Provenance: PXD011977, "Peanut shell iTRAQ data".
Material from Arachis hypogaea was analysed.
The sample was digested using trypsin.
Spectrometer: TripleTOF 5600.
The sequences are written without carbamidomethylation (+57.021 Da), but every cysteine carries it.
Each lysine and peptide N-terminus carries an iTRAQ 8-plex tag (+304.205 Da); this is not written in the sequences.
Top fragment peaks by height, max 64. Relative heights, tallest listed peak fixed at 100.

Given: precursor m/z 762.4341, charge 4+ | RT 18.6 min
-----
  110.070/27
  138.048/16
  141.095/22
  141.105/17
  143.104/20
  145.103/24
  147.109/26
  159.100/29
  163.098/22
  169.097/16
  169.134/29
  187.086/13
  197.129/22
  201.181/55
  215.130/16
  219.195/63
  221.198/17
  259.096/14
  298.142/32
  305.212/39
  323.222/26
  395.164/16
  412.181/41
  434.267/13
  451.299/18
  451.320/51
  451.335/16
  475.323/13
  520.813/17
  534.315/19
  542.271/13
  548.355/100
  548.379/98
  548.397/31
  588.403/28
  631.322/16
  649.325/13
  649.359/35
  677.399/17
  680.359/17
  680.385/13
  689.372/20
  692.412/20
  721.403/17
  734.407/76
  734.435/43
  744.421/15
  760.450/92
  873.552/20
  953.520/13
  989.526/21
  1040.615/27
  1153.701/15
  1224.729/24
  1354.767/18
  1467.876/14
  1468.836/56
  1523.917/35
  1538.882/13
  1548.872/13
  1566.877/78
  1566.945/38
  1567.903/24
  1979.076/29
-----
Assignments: y1 +K at 451.320, y2 +P at 548.379, y4 +PD at 760.450, y5 +I at 873.552, b4 at 1040.615, b4(2+) at 520.813, b5 +I at 1153.701, b6 +A at 1224.729, b7(2+) +E at 677.399, b8(2+) +N at 734.407, b9 +V at 1566.877, b13(2+) at 989.526, b9-18 at 1548.872, int PAEN at 412.181, cleaved tag at 305.212
Possible sequences:
#1 KSTDIAENVPAENPVIPDPK (near certain, 99%)
Explained intensity: 34%
Backbone bonds with an ion: 11 of 19
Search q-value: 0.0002
Precursor neutral mass: 3045.707 Da
Residues the ladder does not order: K1-D4, P10-N13, P14-V15, P17-D18